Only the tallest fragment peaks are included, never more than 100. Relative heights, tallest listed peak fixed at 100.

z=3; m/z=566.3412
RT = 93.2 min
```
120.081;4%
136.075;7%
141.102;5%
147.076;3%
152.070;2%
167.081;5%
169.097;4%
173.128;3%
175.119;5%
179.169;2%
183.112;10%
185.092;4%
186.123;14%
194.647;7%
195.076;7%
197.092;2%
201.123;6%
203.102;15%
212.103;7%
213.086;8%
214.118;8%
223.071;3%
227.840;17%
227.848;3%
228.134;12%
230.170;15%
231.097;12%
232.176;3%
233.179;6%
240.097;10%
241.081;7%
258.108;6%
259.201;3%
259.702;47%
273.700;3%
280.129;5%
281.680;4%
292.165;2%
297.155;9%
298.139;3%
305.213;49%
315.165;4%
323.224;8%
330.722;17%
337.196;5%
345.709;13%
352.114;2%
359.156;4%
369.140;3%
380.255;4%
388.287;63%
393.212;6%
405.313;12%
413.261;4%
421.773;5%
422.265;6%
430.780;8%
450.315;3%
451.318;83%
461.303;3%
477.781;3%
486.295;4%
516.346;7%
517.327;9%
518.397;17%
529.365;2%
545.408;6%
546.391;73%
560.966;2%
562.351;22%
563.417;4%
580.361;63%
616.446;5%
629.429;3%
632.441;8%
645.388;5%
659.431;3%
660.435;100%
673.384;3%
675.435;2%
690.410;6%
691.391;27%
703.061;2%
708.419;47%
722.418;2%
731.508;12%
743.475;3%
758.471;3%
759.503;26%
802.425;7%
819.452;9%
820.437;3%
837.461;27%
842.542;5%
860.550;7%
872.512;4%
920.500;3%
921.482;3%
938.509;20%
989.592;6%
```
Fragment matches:
m/z 451.318: y1 +K(+304.21)
m/z 580.361: y2 +E
m/z 708.419: y3 +Q
m/z 837.461: y4 +E
m/z 938.509: y5 +T
m/z 546.391: b2 +K(+304.21)L
m/z 273.700: b2^2
m/z 660.435: b3 +N
m/z 330.722: b3^2
m/z 759.503: b4 +V
m/z 380.255: b4^2
m/z 860.550: b5 +T
m/z 430.780: b5^2
m/z 989.592: b6 +E
m/z 562.351: y2-18
m/z 281.680: y2-18^2
m/z 690.410: y3-18
m/z 691.391: y3-17
m/z 345.709: y3-18^2
m/z 819.452: y4-18
m/z 820.437: y4-17
m/z 920.500: y5-18
m/z 921.482: y5-17
m/z 529.365: b2-17
m/z 842.542: b5-18
m/z 421.773: b5-18^2
m/z 422.265: b5-17^2
m/z 486.295: b6-18^2
m/z 405.313: a1
m/z 518.397: a2
m/z 632.441: a3
m/z 731.508: a4
m/z 173.128: int(VT-28)
m/z 183.112: int(VT-18)
m/z 186.123: int(NV-28)
m/z 201.123: int(VT)
m/z 203.102: int(TE-28)
m/z 213.086: int(TE-18)
m/z 214.118: int(NV)
m/z 228.134: int(LN)
m/z 231.097: int(TE)
m/z 240.097: int(EQ-18)
m/z 258.108: int(EQ)
m/z 297.155: int(NVT-18)
m/z 315.165: int(NVT)
m/z 359.156: int(TEQ)
m/z 305.213: tag ion
Plausible peptides:
#1 K(+304.21)LNVTEQEK(+304.21) - 0.70
#2 (+304.21)-KLNVTEQEK(+304.21) - 0.25
Protein match: Alpha-enolase (ENO1, P06733)
Residues: 81-89
Precursor neutral mass: 1696.002 Da

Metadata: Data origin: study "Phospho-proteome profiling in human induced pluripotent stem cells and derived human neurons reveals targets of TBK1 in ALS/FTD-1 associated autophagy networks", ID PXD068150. Source organism: Homo sapiens. Sample conditions: method: TMTpro 18-plex, Orbitrap HCD MS2. The digest was prepared with trypsin. Fragmented using HCD.